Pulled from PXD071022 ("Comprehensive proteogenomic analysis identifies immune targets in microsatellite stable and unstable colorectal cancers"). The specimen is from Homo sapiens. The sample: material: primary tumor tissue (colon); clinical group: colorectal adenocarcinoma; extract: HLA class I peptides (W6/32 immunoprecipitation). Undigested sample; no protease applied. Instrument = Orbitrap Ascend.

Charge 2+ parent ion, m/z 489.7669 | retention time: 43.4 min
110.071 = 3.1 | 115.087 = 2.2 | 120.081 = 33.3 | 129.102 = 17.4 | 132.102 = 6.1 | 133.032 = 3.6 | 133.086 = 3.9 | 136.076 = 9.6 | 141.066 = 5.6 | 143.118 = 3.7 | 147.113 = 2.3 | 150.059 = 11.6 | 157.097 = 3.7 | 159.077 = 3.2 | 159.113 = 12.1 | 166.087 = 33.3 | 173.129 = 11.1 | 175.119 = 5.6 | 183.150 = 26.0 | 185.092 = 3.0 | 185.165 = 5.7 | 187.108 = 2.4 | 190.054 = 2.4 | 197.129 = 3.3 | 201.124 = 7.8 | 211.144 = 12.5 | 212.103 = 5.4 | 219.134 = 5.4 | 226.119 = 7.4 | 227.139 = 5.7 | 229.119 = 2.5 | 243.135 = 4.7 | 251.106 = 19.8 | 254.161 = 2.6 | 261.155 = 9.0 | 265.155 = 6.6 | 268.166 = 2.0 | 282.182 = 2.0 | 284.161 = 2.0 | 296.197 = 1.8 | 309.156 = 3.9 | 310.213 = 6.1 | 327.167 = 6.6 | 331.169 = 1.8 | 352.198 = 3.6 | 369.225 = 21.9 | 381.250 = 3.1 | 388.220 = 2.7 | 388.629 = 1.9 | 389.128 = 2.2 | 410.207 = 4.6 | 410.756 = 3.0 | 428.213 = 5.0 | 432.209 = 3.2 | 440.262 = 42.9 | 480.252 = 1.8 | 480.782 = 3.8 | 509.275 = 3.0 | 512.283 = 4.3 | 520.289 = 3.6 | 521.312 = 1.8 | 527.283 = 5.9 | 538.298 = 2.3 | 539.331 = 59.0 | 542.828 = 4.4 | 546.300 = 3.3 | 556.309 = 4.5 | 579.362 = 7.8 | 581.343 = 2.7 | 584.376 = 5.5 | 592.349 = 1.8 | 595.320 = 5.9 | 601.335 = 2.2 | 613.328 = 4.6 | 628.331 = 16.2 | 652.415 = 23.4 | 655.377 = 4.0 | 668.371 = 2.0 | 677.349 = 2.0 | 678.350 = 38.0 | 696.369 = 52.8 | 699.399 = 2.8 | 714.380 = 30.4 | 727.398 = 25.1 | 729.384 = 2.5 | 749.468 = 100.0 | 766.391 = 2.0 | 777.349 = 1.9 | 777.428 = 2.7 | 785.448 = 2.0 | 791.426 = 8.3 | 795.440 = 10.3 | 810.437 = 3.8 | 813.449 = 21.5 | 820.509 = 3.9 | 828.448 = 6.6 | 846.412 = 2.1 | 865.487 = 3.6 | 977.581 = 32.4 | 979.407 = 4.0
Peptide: SAKPQTTVF
Chance of being right: 99%
Chemical formula: C44H71N11O14; Calculated monoisotopic mass: 977.5182 Da; Precursor mass error: +1.1 ppm; Explained intensity: 23%; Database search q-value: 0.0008; From protein: Kelch-like protein 15 (KLHL15, Q96M94); Order taken from the database: S1-A2, K3-Q5
Ion assignments: 120.081 [imm F]; 141.066 [b(2)-H2O]; 159.077 [b(2)]; 166.087 [y(1)]; 265.155 [y(2)]; 428.213 [internal PQTT]; 512.283 [b(5)]; 527.283 [internal PQTTV]; 613.328 [b(6)]; 696.369 [b(7)-H2O]; 714.380 [b(7)]; 785.448 [a(8)]; 795.440 [b(8)-H2O]; 813.449 [b(8)]
Likely also present: GTAPLVAPPR/2 at m/z 489.79, with 175.119 [y(1)]; 327.167 [b(4)]; 369.225 [y(3)]; 440.262 [y(4)]; 539.331 [y(5)]; 652.415 [y(6)]; 749.468 [y(7)]; 820.509 [y(8)]